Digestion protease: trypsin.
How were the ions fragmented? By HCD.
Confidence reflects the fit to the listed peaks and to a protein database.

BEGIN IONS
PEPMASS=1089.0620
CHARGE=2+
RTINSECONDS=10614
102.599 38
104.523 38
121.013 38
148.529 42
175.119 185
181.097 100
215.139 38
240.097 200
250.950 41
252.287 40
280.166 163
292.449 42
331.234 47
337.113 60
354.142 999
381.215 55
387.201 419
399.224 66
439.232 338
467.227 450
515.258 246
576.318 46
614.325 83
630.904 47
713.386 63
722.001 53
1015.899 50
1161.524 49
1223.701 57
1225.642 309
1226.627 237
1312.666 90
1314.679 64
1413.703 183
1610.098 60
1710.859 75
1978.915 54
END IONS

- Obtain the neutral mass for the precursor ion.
  2176.109 Da, found by subtracting 1.00728 from the m/z and multiplying the difference by 2.

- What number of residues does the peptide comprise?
  20 residues long.

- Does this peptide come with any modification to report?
  Yes. To be listed: cyclisation to pyroglutamate on the N-terminus.

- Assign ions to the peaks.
  y1 (175.12), y3 (387.20), y4 (515.26), y5 (614.33), y6 (713.39), y11 (1225.64), y12 (1312.67), y13 (1413.70), y16 (1710.86), b2 (240.10), b3 (354.14), b4 (467.23), b3-NH3 (337.11), a4 (439.23), internal-PTVT (399.22)

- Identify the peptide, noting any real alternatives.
    [Gln->pyro-Glu]-QQNLPTVTSPGNLMVVQPDR	confident

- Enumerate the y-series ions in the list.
  y1, y3, y4, y5, y6, y11, y12, y13 and y16.

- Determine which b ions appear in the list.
  b2, b3 and b4.